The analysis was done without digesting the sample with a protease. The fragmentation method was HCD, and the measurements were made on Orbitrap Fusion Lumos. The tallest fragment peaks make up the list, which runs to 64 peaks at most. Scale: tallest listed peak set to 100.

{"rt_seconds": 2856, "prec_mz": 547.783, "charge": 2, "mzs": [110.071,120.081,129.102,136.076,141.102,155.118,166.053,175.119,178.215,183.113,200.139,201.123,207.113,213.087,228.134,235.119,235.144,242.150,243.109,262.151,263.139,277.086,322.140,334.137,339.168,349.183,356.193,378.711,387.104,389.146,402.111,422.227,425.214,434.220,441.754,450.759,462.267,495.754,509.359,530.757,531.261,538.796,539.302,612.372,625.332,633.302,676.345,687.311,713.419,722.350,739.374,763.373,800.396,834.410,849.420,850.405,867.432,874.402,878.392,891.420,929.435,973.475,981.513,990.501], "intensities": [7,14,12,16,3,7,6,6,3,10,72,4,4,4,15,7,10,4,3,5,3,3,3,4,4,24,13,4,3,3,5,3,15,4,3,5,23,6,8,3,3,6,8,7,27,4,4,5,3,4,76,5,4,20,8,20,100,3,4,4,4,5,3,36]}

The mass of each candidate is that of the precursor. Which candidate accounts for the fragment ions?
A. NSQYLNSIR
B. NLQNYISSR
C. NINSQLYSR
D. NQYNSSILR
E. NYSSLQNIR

B, sequence NLQNYISSR. b and y ions with a match: 1 for A, 11 for B, 6 for C, 2 for D and 1 for E.

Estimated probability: 99%
Fragment matches: y1+ +R = 175.119; y2+ +S = 262.151; y3+ +S = 349.183; y4+ +I = 462.267; y5+ +Y = 625.332; y6+ +N = 739.374; y7+ +Q = 867.432; y7++ = 434.220; b2+ +NL = 228.134; b3+ +Q = 356.193; b5+ +NY = 633.302; y6-NH3+ = 722.350; y7-H2O+ = 849.420; y7-NH3+ = 850.405; y7-H2O++ = 425.214; b3-NH3+ = 339.168; a2+ = 200.139; internal IS-H2O = 183.113; internal IS = 201.123; internal LQ = 242.150; internal QN = 243.109; imm(Y) = 136.076